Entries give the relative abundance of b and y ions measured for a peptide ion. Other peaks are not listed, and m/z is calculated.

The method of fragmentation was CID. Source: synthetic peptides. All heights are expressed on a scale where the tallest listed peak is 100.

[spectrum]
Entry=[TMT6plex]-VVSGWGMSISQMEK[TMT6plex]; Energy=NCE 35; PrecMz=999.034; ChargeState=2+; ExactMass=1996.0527
#Ion m/z;Abund (%);Annotation
329.239;78;b1
376.276;70;y1
428.307;100;b2
505.318;3;y2
515.339;1;b3
572.361;4;b4
591.807;10;y8(2+)
620.317;3;y9(2+)
636.359;3;y3
713.357;3;y10(2+)
741.868;4;y11(2+)
758.440;3;b5
764.417;8;y4
785.384;4;y12(2+)
815.461;6;b6
834.918;42;y13(2+)
851.449;8;y5
946.502;16;b7
964.534;21;y6
1033.534;19;b8
1051.566;3;y7
1146.618;10;b9
1182.606;2;y8
1233.650;2;b10
1239.627;2;y9
1361.708;3;b11
1425.707;2;y10
1482.728;2;y11
1492.749;3;b12
1569.760;72;y12
1621.792;27;b13
1668.829;60;y13

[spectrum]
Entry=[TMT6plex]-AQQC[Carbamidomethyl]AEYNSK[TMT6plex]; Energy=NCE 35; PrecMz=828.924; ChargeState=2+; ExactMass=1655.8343
#Ion m/z;Abund (%);Annotation
301.207;27;b1
376.276;41;y1
429.266;37;b2
435.232;1;y5(2+)
463.308;37;y2
470.750;6;y6(2+)
550.766;8;y7(2+)
557.324;28;b3
577.351;43;y3
614.795;4;y8(2+)
678.824;8;y9(2+)
717.355;36;b4
740.414;100;y4
788.392;45;b5
869.457;29;y5
917.435;74;b6
940.494;39;y6
1080.498;28;b7
1100.524;50;y7
1194.541;31;b8
1228.583;25;y8
1281.573;17;b9
1356.641;21;y9

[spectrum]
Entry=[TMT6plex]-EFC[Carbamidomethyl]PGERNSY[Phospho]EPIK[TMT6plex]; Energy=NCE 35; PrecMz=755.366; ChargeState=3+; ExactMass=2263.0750
#Ion m/z;Abund (%);Annotation
359.213;5;b1
376.276;15;y1
489.360;2;y2
506.281;2;b2
553.269;6;b7(2+)
580.284;1;y7(2+)
586.413;18;y3
610.290;10;b8(2+)
653.806;3;b9(2+)
658.334;11;y8(2+)
666.312;9;b3
715.455;26;y4
722.855;100;y9(2+)
763.365;1;b4
775.321;3;b10(2+)
799.893;8;y11(2+)
820.386;3;b5
839.842;16;b11(2+)
879.908;2;y12(2+)
888.369;3;b12(2+)
944.911;4;b13(2+)
949.429;6;b6
953.442;5;y13(2+)
958.485;2;y5
1045.517;10;y6
1159.560;3;y7

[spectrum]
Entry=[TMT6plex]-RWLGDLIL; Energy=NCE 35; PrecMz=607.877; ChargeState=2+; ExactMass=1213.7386
#Ion m/z;Abund (%);Annotation
245.186;1;y2
371.732;1;b4(2+)
386.271;1;b1
429.245;100;b5(2+)
485.787;42;b6(2+)
542.329;37;b7(2+)
572.351;1;b2
857.483;4;b5
970.567;10;b6
1083.651;2;b7

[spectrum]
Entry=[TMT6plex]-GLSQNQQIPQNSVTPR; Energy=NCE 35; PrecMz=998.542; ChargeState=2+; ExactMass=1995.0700
#Ion m/z;Abund (%);Annotation
373.219;3;y3
400.276;3;b2
472.288;1;y4
487.308;3;b3
559.320;4;y5
615.366;5;b4
673.363;3;y6
729.409;6;b5
801.421;2;y7
855.450;1;y15(2+)
857.468;9;b6
898.474;100;y8
985.526;22;b7
1011.558;9;y9
1098.610;71;b8
1139.617;6;y10
1267.675;5;y11
1323.722;3;b10
1381.718;7;y12
1437.765;2;b11
1509.777;3;y13
1524.797;2;b12
1596.809;8;y14
1623.865;4;b13
1709.893;1;y15
1724.913;5;b14
1821.966;2;b15

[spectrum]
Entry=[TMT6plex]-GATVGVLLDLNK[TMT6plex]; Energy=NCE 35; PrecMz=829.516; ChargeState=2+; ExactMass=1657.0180
#Ion m/z;Abund (%);Annotation
287.192;5;b1
358.229;14;b2
376.276;32;y1
459.276;30;b3
472.803;5;y6(2+)
490.319;13;y2
522.337;3;y7(2+)
550.847;2;y8(2+)
558.345;17;b4
603.403;100;y3
615.366;43;b5
650.906;10;y10(2+)
686.424;19;y11(2+)
714.435;63;b6
718.430;38;y4
831.514;1;y5
940.603;20;b8
944.598;42;y6
1043.666;7;y7
1055.630;87;b9
1100.688;48;y8
1168.714;8;b10
1199.756;16;y9
1282.757;18;b11
1300.804;18;y10
1371.841;7;y11

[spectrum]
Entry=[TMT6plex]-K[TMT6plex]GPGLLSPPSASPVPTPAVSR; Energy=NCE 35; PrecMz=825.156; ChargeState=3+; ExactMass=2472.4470
#Ion m/z;Abund (%);Annotation
294.218;1;b1(2+)
315.682;4;y6(2+)
399.766;5;b4(2+)
413.743;3;y8(2+)
432.257;1;y4
456.308;21;b5(2+)
505.785;2;y10(2+)
512.850;28;b6(2+)
529.309;11;y5
541.304;6;y11(2+)
556.366;75;b7(2+)
584.820;1;y12(2+)
587.428;4;b1
604.892;11;b8(2+)
630.357;6;y6
633.346;7;y13(2+)
644.450;11;b2
653.418;4;b9(2+)
681.872;100;y14(2+)
696.934;19;b10(2+)
725.388;7;y15(2+)
727.410;32;y7
732.453;29;b11(2+)
741.502;3;b3
775.969;73;b12(2+)
781.930;12;y16(2+)
798.524;13;b4
838.473;6;y17(2+)
866.983;1;y18(2+)
874.030;26;b14(2+)
911.608;7;b5
915.510;6;y19(2+)
922.556;2;b15(2+)
923.531;44;y9
944.020;3;y20(2+)
973.080;8;b16(2+)
1010.563;18;y10
1021.606;1;b17(2+)
1024.692;17;b6
1057.125;2;b18(2+)
1081.600;8;y11
1106.659;2;b19(2+)
1111.724;62;b7
1150.175;12;b20(2+)
1168.632;3;y12
1265.685;18;y13
1305.829;1;b9
1362.738;20;y14
1392.861;1;b10
1449.770;7;y15
1550.931;3;b12
1562.854;2;y16

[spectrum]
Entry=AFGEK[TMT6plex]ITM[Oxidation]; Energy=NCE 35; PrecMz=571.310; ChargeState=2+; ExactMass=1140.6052
#Ion m/z;Abund (%);Annotation
166.053;8;y1
219.113;5;b2
267.101;47;y2
276.134;2;b3
369.225;2;y4(2+)
380.185;16;y3
381.721;4;b5(2+)
405.177;5;b4
433.746;4;y5(2+)
438.263;9;b6(2+)
462.257;66;y6(2+)
488.787;35;b7(2+)
535.791;15;y7(2+)
737.443;18;y4
762.435;31;b5
866.485;4;y5
875.519;100;b6
923.507;14;y6
976.567;37;b7

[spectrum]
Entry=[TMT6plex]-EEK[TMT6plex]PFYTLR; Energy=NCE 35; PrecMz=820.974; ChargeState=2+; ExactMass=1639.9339
#Ion m/z;Abund (%);Annotation
288.203;2;y2
359.213;20;b1
389.251;5;y3
471.787;2;b4(2+)
488.255;30;b2
545.321;15;b5(2+)
552.314;5;y4
577.350;100;y7(2+)
626.853;29;b6(2+)
641.871;94;y8(2+)
677.376;67;b7(2+)
699.382;8;y5
733.918;54;b8(2+)
796.435;71;y6
845.513;46;b3
942.566;2;b4
1089.635;8;b5
1153.693;44;y7
1252.698;10;b6
1282.736;31;y8
1353.745;15;b7
1466.830;37;b8

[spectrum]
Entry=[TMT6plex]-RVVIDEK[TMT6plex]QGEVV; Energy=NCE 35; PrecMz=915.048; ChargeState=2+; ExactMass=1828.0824
#Ion m/z;Abund (%);Annotation
386.271;5;b1
471.285;1;b6(2+)
485.340;2;b2
584.408;5;b3
649.913;6;b7(2+)
672.882;3;y10(2+)
697.492;7;b4
713.943;10;b8(2+)
742.453;13;b9(2+)
806.975;100;b10(2+)
812.519;95;b5
856.509;24;b11(2+)
888.535;13;y6
941.562;8;b6
1017.578;66;y7
1132.605;7;y8
1245.689;4;y9
1298.820;1;b7
1344.757;3;y10
1443.826;5;y11

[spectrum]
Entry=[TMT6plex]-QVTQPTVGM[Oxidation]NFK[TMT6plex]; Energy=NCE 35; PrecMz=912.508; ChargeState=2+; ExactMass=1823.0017
#Ion m/z;Abund (%);Annotation
358.229;25;b1
457.297;25;b2
558.345;25;b3
686.403;100;b4
841.444;25;y5
983.572;25;b7
1138.613;88;y8
1367.719;25;y10
1466.787;12;y11

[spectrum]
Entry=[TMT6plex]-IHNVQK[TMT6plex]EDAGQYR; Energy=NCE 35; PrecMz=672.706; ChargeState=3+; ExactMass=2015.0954
#Ion m/z;Abund (%);Annotation
297.682;3;b3(2+)
338.182;2;y2
343.254;13;b1
347.216;1;b4(2+)
411.245;2;b5(2+)
466.241;1;y3
480.313;8;b2
523.262;8;y4
589.874;8;b6(2+)
594.356;96;b3
598.317;5;y8(2+)
654.395;37;b7(2+)
662.346;4;y9(2+)
693.424;4;b4
709.326;7;y6
711.909;100;b8(2+)
747.427;5;b9(2+)
768.902;16;y11(2+)
775.938;5;b10(2+)
821.483;4;b5
837.431;48;y12(2+)
838.369;15;y7
839.967;14;b11(2+)
921.499;21;b12(2+)
1195.627;1;y8